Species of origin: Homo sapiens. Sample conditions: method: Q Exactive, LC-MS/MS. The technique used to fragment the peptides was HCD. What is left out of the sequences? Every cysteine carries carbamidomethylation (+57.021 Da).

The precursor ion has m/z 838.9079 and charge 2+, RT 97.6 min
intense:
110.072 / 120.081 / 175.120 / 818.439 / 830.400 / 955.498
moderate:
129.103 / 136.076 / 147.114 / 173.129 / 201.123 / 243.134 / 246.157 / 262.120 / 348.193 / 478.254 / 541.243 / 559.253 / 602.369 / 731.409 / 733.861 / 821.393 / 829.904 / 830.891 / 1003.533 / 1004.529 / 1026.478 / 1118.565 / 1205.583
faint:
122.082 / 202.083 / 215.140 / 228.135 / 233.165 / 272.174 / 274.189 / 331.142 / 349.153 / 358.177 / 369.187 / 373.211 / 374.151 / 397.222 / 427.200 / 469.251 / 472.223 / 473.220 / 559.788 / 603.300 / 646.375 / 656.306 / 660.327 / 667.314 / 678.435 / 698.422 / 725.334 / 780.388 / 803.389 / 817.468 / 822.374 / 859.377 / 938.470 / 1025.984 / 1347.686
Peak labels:
  175.120 y1
  274.189 y2
  602.369 y5
  731.409 y6
  818.439 y7
  955.498 y8
  478.254 y8²⁺
  1118.565 y9
  559.788 y9²⁺
  1205.583 y10
  603.300 y10²⁺
  660.327 y11²⁺
  733.861 y12²⁺
  358.177 b3
  472.223 b4
  559.253 b5
  859.377 b7
  938.470 y8-NH3
  469.251 y8-H2O²⁺
  541.243 b5-H2O
  829.904 precursor-H2O²⁺
  830.400 precursor-NH3²⁺
  202.083 int(NS)
  228.135 int(NI)
  262.120 int(FN)
  331.142 int(FNS-H2O)
  349.153 int(FNS)
  110.072 imm. H
  120.081 imm. F
  136.076 imm. Y
Rank 1: (pyro)-QVFNSYHSETNIVR
P(correct): 99%
Mods: cyclisation to pyroglutamate on the N-terminus
Chemical formula: C74H109N21O24
Monoisotopic mass: 1675.7954 Da
Precursor mass error: +3.5 ppm
Bonds covered: 10 of 13
Protein match: Glycine dehydrogenase (decarboxylating), mitochondrial (GLDC, P23378)
Protein's organism: Homo sapiens